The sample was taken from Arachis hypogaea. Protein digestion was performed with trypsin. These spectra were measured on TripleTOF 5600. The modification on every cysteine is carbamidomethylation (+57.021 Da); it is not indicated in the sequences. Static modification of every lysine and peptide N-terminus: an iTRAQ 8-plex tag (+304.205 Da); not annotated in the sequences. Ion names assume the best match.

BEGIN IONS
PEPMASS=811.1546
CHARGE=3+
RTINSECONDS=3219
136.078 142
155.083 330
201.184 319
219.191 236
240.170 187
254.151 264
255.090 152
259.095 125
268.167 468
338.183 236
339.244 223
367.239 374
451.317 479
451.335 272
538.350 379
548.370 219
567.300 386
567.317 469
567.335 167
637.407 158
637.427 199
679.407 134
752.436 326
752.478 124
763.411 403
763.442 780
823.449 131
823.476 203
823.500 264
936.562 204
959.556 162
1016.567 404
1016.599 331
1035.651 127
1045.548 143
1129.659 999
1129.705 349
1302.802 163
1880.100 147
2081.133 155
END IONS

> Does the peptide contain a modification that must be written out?
No modification to report.

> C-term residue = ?
K, that is, lysine.

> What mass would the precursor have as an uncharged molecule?
The m/z less the proton mass (1.00728), all multiplied by 3, is 2430.442 Da.

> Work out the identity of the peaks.
451.317: y1, 538.350: y2, 637.427: y3, 752.436: y4, 823.476: y5, 936.562: y6, 1035.651: y7, 1302.802: y10, 567.300: b2, 763.442: b4, 959.556: b6, 1016.567: b7, 1129.659: b8, 155.083: PG internal, 254.151: PVG internal, 268.167: GIP internal

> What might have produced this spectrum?
#1 FDPVPVGIPGIVIADVSK - near certain, 99%

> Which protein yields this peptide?
Subtilisin-like protease (Ahy_A04g020354, A0A445DHJ8), residues 552 to 569; it is shared, with other genes numbering 1.